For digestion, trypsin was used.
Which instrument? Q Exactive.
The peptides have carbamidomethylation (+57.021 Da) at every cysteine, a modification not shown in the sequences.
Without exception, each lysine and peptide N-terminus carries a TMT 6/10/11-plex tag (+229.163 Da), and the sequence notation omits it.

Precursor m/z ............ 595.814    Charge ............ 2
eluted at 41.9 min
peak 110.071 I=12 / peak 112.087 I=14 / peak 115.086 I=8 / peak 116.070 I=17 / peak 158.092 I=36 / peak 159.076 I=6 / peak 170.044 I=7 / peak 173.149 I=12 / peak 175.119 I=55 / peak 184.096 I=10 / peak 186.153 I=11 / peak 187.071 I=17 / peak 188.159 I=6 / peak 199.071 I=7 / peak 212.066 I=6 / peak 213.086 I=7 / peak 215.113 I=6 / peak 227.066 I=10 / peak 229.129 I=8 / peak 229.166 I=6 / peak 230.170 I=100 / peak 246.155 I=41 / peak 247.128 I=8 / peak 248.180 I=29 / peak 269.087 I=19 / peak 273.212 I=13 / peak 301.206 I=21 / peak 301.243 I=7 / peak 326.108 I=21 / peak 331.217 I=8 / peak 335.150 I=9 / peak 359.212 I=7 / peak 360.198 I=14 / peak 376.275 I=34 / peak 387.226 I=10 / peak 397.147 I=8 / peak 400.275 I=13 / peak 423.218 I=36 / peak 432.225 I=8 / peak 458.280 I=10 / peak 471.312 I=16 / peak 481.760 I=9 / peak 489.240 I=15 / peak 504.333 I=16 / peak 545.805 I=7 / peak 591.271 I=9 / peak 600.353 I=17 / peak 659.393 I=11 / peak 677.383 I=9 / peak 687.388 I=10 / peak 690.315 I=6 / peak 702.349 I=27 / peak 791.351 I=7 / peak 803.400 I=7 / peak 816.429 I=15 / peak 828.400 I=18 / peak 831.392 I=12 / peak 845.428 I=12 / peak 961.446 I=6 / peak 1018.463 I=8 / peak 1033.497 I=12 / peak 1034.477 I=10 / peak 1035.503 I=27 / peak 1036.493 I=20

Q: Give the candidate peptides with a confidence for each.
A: AVAESEEAR [99%]

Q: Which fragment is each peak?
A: y1 +R 175.119; y2 +A 246.155; y5 +SEE 591.271; y7 +AE 791.351; b1 +A 301.206; b2 +V 400.275; b3 +A 471.312; b4 +E 600.353; b5 +S 687.388; b6 +E 816.429; y1-NH3 158.092; y2-NH3 229.129; a1 273.212; a5 659.393; immonium R-NH3 112.087; intact tag 230.170
Probably mixed in: VEEDEAGGR, 2+, precursor 595.80. Ions: y4 360.198; b2 458.280; y5 489.240; b4 702.349; b5 831.392